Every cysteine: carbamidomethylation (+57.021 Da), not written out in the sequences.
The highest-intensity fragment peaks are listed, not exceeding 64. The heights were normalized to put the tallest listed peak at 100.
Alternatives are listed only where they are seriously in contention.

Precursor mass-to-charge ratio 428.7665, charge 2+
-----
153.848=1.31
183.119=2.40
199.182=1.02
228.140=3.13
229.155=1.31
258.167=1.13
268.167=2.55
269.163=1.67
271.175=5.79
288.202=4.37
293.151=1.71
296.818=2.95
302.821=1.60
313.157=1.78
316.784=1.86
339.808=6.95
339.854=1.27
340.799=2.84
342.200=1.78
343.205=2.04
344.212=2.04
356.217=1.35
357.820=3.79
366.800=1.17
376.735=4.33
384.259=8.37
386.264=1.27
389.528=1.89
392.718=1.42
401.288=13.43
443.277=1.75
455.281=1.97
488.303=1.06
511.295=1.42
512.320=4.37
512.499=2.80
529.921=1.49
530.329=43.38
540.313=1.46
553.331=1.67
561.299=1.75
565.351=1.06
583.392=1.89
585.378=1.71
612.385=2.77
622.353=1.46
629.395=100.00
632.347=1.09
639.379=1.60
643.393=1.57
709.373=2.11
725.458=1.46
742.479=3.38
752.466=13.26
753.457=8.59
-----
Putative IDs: {"NIVEILR": "99%"}
Modified residues: none
Intensity explained: 64%
Bond coverage: 5 of 6
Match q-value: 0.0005
Observed mass: 855.518 Da
Order not fixed by the main ion series: L6-R7
Assigned peaks: [(288.20, "y2"), (401.29, "y3"), (530.33, "y4"), (629.40, "y5"), (742.48, "y6"), (271.18, "y2-17"), (384.26, "y3-17"), (512.32, "y4-18"), (725.46, "y6-17"), (342.20, "internal IVE"), (356.22, "internal EIL")]

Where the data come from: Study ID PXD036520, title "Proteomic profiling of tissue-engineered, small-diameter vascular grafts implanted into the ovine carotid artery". The sample material stems from Ovis aries. The enzyme used for digestion was trypsin. The mass spectrometer was timsTOF Pro.